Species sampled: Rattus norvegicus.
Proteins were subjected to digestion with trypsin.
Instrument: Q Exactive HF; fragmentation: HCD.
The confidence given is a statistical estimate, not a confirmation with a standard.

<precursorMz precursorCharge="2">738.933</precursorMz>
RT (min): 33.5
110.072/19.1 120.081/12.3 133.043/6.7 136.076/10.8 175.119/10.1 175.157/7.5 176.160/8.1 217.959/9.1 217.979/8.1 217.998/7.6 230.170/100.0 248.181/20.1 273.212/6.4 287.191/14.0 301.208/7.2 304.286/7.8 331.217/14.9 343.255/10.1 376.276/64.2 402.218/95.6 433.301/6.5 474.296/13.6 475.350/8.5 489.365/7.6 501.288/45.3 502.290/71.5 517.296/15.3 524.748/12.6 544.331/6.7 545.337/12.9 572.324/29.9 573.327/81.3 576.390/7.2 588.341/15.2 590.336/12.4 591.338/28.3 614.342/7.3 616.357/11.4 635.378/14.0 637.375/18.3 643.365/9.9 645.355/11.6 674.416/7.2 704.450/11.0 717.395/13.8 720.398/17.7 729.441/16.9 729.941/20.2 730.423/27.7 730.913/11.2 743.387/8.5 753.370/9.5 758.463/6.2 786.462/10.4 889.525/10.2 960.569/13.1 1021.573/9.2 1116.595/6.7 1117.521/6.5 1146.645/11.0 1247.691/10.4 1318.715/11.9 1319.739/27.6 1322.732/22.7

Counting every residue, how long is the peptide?
It has 10 residues.

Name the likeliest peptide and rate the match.
(+229.16)-TWAGQGASLK(+229.16)
Match confidence: 99%

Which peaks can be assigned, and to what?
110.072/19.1[?] 120.081/12.3[?] 133.043/6.7[?] 136.076/10.8[?] 175.119/10.1[?] 175.157/7.5[?] 176.160/8.1[?] 217.959/9.1[?] 217.979/8.1[?] 217.998/7.6[?] 230.170/100.0[cleaved tag] 248.181/20.1[?] 273.212/6.4[?] 287.191/14.0[?] 301.208/7.2[?] 304.286/7.8[?] 331.217/14.9[b1] 343.255/10.1[?] 376.276/64.2[y1] 402.218/95.6[?] 433.301/6.5[?] 474.296/13.6[?] 475.350/8.5[?] 489.365/7.6[?] 501.288/45.3[?] 502.290/71.5[?] 517.296/15.3[b2] 524.748/12.6[?] 544.331/6.7[?] 545.337/12.9[?] 572.324/29.9[?] 573.327/81.3[?] 576.390/7.2[y3] 588.341/15.2[?] 590.336/12.4[?] 591.338/28.3[?] 614.342/7.3[?] 616.357/11.4[?] 635.378/14.0[?] 637.375/18.3[?] 643.365/9.9[?] 645.355/11.6[b4] 674.416/7.2[?] 704.450/11.0[y5] 717.395/13.8[?] 720.398/17.7[?] 729.441/16.9[?] 729.941/20.2[?] 730.423/27.7[parent-NH3 2+] 730.913/11.2[?] 743.387/8.5[?] 753.370/9.5[?] 758.463/6.2[?] 786.462/10.4[?] 889.525/10.2[y7] 960.569/13.1[y8] 1021.573/9.2[?] 1116.595/6.7[?] 1117.521/6.5[?] 1146.645/11.0[y9] 1247.691/10.4[?] 1318.715/11.9[?] 1319.739/27.6[?] 1322.732/22.7[?]

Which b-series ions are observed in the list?
b1, b2 and b4.